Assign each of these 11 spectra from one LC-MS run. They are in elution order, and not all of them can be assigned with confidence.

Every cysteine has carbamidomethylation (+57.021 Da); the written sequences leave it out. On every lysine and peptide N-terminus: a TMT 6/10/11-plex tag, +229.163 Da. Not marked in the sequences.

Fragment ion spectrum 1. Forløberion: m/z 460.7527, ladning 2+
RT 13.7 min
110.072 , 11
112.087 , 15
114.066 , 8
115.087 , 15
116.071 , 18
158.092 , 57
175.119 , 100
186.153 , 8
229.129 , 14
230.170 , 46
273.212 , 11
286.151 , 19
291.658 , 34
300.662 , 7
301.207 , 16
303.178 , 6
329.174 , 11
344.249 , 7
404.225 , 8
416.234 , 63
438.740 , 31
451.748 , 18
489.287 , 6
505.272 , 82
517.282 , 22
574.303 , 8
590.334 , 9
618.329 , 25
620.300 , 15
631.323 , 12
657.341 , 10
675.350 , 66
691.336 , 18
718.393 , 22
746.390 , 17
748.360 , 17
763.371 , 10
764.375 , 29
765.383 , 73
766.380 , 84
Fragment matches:
- 175.119: y1 +R
- 303.178: y3 +GA
- 404.225: y4 +T
- 505.272: y5 +T
- 620.300: y6 +D
- 301.207: b1 +A
- 416.234: b2 +D
- 517.282: b3 +T
- 618.329: b4 +T
- 675.350: b5 +G
- 746.390: b6 +A
- 158.092: y1-NH3
- 229.129: y2-NH3
- 286.151: y3-NH3
- 657.341: b5-H2O
- 273.212: a1
- 489.287: a3
- 590.334: a4
- 718.393: a6
- 451.748: precursor-H2O++
- 112.087: R-NH3 immonium
- 230.170: intact tag
Ranked matches: {"ADTTGAR": "very strong, 99%"}
Modifications: only the fixed ones | Molecular formula: C34[13C]4H66N11[15N]O14 | Calculated mass: 919.4926 Da | Protein match: Adenylosuccinate synthetase (Adss1, A0A8I6G9X7) | Position in protein: 390-396 | Order not shown by the fragments: none

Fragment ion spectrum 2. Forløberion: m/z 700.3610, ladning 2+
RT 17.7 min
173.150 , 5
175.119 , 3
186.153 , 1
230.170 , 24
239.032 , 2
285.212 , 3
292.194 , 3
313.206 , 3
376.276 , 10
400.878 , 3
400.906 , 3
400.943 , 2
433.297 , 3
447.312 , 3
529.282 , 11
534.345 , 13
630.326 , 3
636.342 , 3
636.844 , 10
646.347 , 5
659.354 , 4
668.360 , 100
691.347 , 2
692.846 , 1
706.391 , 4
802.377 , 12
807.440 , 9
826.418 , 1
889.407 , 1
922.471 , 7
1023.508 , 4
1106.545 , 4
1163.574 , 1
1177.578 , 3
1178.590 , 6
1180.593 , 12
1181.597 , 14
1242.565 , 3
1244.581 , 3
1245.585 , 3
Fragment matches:
- 376.276: y1 +K
- 447.312: y2 +A
- 534.345: y3 +S
- 706.391: y5 +GD
- 807.440: y6 +T
- 922.471: y7 +D
- 1023.508: y8 +T
- 529.282: b3-CH4SO
- 630.326: b4-CH4SO
- 802.377: b6-CH4SO
- 889.407: b7-CH4SO
- 668.360: precursor-CH4SO++
- 691.347: precursor-H2O++
- 230.170: intact tag
Ranked matches: {"M[Oxidation]TDTGDSAK": "very strong, 99%"}
Modifications: oxidation on M1 | Molecular formula: C51[13C]8H100N12[15N]2O22S | Calculated mass: 1398.7066 Da | Protein match: FIG4 phosphoinositide 5-phosphatase (Fig4, A6KTC8) | Position in protein: 781-789 | Order not shown by the fragments: G5-D6

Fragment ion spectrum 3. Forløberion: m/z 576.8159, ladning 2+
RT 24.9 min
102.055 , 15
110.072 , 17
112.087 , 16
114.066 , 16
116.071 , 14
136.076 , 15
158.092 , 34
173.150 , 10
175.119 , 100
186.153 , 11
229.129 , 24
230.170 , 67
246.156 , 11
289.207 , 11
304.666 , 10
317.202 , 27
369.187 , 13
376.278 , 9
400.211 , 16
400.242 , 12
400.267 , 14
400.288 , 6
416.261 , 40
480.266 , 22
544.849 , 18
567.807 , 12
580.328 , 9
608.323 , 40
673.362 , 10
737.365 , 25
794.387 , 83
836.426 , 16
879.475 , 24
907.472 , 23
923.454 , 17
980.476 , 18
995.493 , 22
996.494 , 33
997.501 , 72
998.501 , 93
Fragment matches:
- 175.119: y1 +R
- 246.156: y2 +A
- 416.261: y4 +GL
- 673.362: y6 +QE
- 836.426: y7 +Y
- 317.202: b1 +S
- 480.266: b2 +Y
- 608.323: b3 +Q
- 737.365: b4 +E
- 794.387: b5 +G
- 907.472: b6 +L
- 158.092: y1-NH3
- 229.129: y2-NH3
- 289.207: a1
- 580.328: a3
- 879.475: a6
- 567.807: precursor-H2O++
- 102.055: E immonium
- 112.087: R-NH3 immonium
- 136.076: Y immonium
- 230.170: intact tag
Ranked matches: {"SYQEGLAR": "very strong, 99%"}
Modifications: only the fixed ones | Molecular formula: C47[13C]4H82N13[15N]O16 | Calculated mass: 1151.6138 Da | Protein match: Protein AAR2 homolog (Aar2, A0A0G2K0P7) | Position in protein: 223-230 | Order not shown by the fragments: none

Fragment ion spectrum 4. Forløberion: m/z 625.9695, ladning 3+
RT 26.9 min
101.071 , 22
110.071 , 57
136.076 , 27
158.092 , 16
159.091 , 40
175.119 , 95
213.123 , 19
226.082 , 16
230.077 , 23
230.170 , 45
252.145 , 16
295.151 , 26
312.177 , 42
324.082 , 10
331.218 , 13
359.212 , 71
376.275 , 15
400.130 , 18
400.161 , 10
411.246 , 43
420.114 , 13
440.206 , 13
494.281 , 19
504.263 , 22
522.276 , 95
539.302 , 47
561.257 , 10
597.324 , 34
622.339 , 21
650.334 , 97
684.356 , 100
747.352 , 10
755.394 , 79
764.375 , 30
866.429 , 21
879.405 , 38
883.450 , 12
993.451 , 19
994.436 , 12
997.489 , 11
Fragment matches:
- 175.119: y1 +R
- 312.177: y2 +H
- 411.246: y3 +V
- 597.324: y4 +W
- 684.356: y5 +S
- 755.394: y6 +A
- 883.450: y7 +Q
- 997.489: y8 +N
- 359.212: b1 +E
- 522.276: b2 +Y
- 650.334: b3 +Q
- 764.375: b4 +N
- 879.405: b5 +D
- 993.451: b6 +N
- 158.092: y1-NH3
- 295.151: y2-NH3
- 866.429: y7-NH3
- 504.263: b2-H2O
- 747.352: b4-NH3
- 331.218: a1
- 494.281: a2
- 622.339: a3
- 230.077: int. ND
- 101.071: Q immonium
- 110.071: H immonium
- 136.076: Y immonium
- 159.091: W immonium
- 230.170: intact tag
Ranked matches: {"EYQNDNQASWVHR": "very strong, 99%"}
Modifications: only the fixed ones | Molecular formula: C78[13C]4H119N24[15N]O26 | Calculated mass: 1874.8863 Da | Protein match: Cytosolic phospholipase A2 (Pla2g4a, P50393) | Position in protein: 455-467 | Order not shown by the fragments: none

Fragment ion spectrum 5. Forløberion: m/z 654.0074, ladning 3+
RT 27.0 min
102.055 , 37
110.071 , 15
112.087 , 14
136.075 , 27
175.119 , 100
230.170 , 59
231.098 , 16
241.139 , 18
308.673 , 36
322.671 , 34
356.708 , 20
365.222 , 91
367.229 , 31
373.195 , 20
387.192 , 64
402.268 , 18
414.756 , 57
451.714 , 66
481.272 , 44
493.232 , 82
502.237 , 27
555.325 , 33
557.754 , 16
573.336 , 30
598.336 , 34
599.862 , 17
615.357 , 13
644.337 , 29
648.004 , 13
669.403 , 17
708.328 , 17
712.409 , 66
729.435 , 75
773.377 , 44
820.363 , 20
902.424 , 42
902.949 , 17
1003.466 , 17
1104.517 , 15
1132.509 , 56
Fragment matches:
- 175.119: y1 +R
- 729.435: y6
- 365.222: y6++
- 414.756: y7++ +V
- 367.229: b1 +H
- 481.272: b2 +N
- 241.139: b2++
- 644.337: b3 +Y
- 322.671: b3++
- 773.377: b4 +E
- 387.192: b4++
- 902.424: b5 +E
- 451.714: b5++
- 1003.466: b6 +T
- 502.237: b6++
- 1132.509: b7 +E
- 615.357: y5-NH3
- 712.409: y6-NH3
- 356.708: y6-NH3++
- 493.232: b6-H2O++
- 557.754: b7-H2O++
- 1104.517: a7
- 648.004: precursor-H2O+++
- 231.098: int. ET
- 555.325: int. PTSLR
- 102.055: E immonium
- 110.071: H immonium
- 112.087: R-NH3 immonium
- 136.075: Y immonium
- 230.170: intact tag
Ranked matches: {"HNYEETEVPTSLRR": "very strong, 99%"}
Modifications: only the fixed ones | Molecular formula: C81[13C]4H135N24[15N]O28 | Calculated mass: 1959.0013 Da | Order not shown by the fragments: P9-R13

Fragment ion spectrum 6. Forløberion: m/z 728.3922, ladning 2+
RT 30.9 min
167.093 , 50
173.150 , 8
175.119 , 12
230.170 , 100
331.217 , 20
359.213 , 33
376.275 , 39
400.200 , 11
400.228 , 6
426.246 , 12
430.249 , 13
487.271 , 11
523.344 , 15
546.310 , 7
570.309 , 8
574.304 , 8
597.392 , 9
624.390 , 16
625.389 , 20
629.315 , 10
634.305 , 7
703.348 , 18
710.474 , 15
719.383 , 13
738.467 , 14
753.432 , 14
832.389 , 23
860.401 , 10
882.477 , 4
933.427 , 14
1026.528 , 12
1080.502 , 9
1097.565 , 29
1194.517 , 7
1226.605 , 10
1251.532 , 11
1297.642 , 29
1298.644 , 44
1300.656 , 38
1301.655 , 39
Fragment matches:
- 376.275: y1 +K
- 523.344: y2 +F
- 624.390: y3 +T
- 753.432: y4 +E
- 882.477: y5 +E
- 1026.528: y7 +GS
- 1097.565: y8 +A
- 359.213: b1 +E
- 430.249: b2 +A
- 487.271: b3 +G
- 574.304: b4 +S
- 703.348: b5 +E
- 832.389: b6 +E
- 933.427: b7 +T
- 1080.502: b8 +F
- 331.217: a1
- 546.310: a4
- 719.383: precursor-H2O++
- 230.170: intact tag
Ranked matches: {"EAGSEETFK": "very strong, 99%"}
Modifications: only the fixed ones | Molecular formula: C58[13C]8H104N12[15N]2O22 | Calculated mass: 1454.7659 Da | Order not shown by the fragments: none

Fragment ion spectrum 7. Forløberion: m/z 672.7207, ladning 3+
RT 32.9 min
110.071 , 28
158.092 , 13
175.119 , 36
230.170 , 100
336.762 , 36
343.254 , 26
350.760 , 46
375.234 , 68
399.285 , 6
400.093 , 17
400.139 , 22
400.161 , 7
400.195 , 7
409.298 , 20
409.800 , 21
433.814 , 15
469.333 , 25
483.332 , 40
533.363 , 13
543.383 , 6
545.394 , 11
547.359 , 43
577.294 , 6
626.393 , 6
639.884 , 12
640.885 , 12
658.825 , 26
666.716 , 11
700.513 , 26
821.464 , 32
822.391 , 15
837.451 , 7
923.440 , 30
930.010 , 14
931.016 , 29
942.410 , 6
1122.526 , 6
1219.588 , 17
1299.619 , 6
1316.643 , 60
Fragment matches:
- 175.119: y1 +R
- 375.234: y3 +SL
- 577.294: y5 +SD
- 822.391: y8 +GST
- 923.440: y9 +T
- 1122.526: y11 +AQ
- 1219.588: y12 +P
- 1316.643: y13 +P
- 658.825: y13++
- 837.451: y14++ +K
- 343.254: b1 +L
- 700.513: b2 +K
- 350.760: b2++
- 399.285: b3++ +P
- 483.332: b5++ +PA
- 547.359: b6++ +Q
- 626.393: b8++ +TG
- 821.464: b12++
- 158.092: y1-NH3
- 1299.619: y13-NH3
- 666.716: precursor-H2O+++
- 230.170: intact tag
Ranked matches: {"LKPPAQTGSTSDSLR": "very strong, 99%"}
Modifications: only the fixed ones | Molecular formula: C81[13C]8H152N22[15N]2O28 | Calculated mass: 2015.1417 Da | Protein match: Ashwin (Q5RJT0) | Position in protein: 126-140 | Order not shown by the fragments: S9-T10, S11-D12, S13-L14

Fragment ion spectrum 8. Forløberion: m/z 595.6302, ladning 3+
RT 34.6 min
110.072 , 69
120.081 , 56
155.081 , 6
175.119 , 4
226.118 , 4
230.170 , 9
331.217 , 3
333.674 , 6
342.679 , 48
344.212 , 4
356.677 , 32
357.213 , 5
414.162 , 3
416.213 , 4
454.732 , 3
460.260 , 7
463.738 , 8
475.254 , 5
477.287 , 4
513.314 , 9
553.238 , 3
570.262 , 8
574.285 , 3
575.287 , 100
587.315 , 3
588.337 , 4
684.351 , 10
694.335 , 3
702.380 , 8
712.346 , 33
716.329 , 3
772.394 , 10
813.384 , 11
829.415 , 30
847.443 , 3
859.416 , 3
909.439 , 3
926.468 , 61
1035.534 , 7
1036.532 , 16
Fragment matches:
- 357.213: y3 +PQL
- 513.314: y4 +R
- 772.394: y7 +SGD
- 829.415: y8 +G
- 926.468: y9 +P
- 463.738: y9++
- 331.217: b1 +T
- 460.260: b2 +E
- 575.287: b3 +D
- 712.346: b4 +H
- 356.677: b4++
- 859.416: b5 +F
- 909.439: y9-NH3
- 454.732: y9-H2O++
- 694.335: b4-H2O
- 684.351: a4
- 155.081: int. PG
- 226.118: int. PQ
- 414.162: int. PGSGD
- 570.262: int. PGSGDR
- 110.072: H immonium
- 120.081: F immonium
- 230.170: intact tag
Ranked matches: {"TEDHFPGSGDRPQL": "very strong, 99%"}
Modifications: only the fixed ones | Molecular formula: C74[13C]4H118N21[15N]O26 | Calculated mass: 1783.8692 Da | Protein match: Cappuccino homolog (Mouse) (Bloc1s4, A6IJX8) | Position in protein: 202-215 | Order not shown by the fragments: S8-D10, P12-L14

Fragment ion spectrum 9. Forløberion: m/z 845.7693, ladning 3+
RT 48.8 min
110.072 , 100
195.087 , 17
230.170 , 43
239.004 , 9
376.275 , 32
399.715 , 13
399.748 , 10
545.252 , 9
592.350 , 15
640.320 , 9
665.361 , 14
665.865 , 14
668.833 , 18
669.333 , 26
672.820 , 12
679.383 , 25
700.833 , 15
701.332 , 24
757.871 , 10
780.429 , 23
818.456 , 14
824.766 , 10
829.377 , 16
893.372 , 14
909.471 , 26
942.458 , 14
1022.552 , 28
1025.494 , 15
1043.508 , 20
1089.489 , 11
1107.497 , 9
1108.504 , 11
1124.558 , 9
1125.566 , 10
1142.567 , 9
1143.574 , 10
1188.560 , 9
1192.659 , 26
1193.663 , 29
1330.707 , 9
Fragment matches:
- 376.275: y1 +K
- 592.350: y3 +SE
- 679.383: y4 +S
- 780.429: y5 +T
- 909.471: y6 +E
- 1022.552: y7 +L
- 1192.659: y9 +GL
- 665.361: y10++ +H
- 893.372: b5
- 1107.497: b7 +LT
- 700.833: b10++ +VHG
- 829.377: b5-CH4SO
- 942.458: b6-CH4SO
- 1043.508: b7-CH4SO
- 1089.489: b7-H2O
- 1188.560: b8-H2O
- 195.087: int. HG
- 110.072: H immonium
- 230.170: intact tag
- 665.865: y10++ isotope
- 701.332: b10++ isotope
- 1108.504: b7 isotope
- 1193.663: y9 isotope
Ranked matches: {"M[Oxidation]EEEELTVHGLLETSSEK": "very strong, 99%"}
Modifications: oxidation on M1 | Molecular formula: C102[13C]8H181N23[15N]2O40S | Calculated mass: 2534.2827 Da | Protein match: Transforming, acidic coiled-coil containing protein 1 (Tacc1, A0ABK0LGK2) | Position in protein: 551-568 | Order not shown by the fragments: M1-E5, L6-T7, S16-E17

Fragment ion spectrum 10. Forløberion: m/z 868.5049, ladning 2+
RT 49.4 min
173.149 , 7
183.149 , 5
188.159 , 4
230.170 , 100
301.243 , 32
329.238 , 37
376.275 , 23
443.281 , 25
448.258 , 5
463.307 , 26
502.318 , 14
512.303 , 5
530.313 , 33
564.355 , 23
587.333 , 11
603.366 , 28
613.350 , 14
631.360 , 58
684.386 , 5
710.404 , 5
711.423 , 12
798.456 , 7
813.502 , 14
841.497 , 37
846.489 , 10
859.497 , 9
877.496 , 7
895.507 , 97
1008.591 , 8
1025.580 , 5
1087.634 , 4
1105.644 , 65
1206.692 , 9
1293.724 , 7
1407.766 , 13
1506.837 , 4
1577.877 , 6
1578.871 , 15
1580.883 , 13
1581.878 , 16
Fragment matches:
- 376.275: y1 +K
- 463.307: y2 +S
- 564.355: y3 +T
- 711.423: y4 +F
- 798.456: y5 +S
- 895.507: y6 +P
- 448.258: y6++
- 1008.591: y7 +L
- 1105.644: y8 +P
- 1206.692: y9 +T
- 1293.724: y10 +S
- 1407.766: y11 +N
- 329.238: b1 +V
- 443.281: b2 +N
- 530.313: b3 +S
- 631.360: b4 +T
- 841.497: b6 +PL
- 1025.580: b8 +PS
- 877.496: y6-H2O
- 1087.634: y8-H2O
- 512.303: b3-H2O
- 613.350: b4-H2O
- 710.404: b5-H2O
- 301.243: a1
- 502.318: a3
- 603.366: a4
- 813.502: a6
- 859.497: precursor-H2O++
- 230.170: intact tag
Ranked matches: {"VNSTPLPSFTSK": "very strong, 99%"}
Modifications: only the fixed ones | Molecular formula: C73[13C]8H132N16[15N]2O23 | Calculated mass: 1734.9922 Da | Protein match: Endoglin (Eng, A0ABK0LGP3) | Position in protein: 280-291 | Order not shown by the fragments: none

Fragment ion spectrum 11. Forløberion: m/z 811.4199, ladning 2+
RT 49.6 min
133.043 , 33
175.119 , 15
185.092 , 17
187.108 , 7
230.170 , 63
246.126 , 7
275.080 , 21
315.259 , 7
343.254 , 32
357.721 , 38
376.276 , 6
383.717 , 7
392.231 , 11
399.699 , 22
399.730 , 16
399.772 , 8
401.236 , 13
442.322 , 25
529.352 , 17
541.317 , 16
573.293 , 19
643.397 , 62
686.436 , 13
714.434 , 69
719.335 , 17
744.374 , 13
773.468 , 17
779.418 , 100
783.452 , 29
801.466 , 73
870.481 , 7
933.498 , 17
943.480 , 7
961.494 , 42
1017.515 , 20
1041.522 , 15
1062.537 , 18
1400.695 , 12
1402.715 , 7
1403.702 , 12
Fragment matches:
- 175.119: y1 +R
- 1017.515: y8
- 870.481: y7-H2O
- 541.317: b3-CH4SO
- 779.418: precursor-CH4SO++
- 230.170: intact tag
Ranked matches: {"M[Oxidation]LDEIEELTQR": "weak, 60%", "M[Oxidation]HRACVRYQR": "very weak, 10%", "none of these": "very weak, 30%"}
More than one sequence is compatible with the scan.

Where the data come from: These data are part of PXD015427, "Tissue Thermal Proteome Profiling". The sample was taken from Rattus norvegicus. Digested with trypsin. The peptide ions were fragmented by HCD; the mass spectrometer was Q Exactive.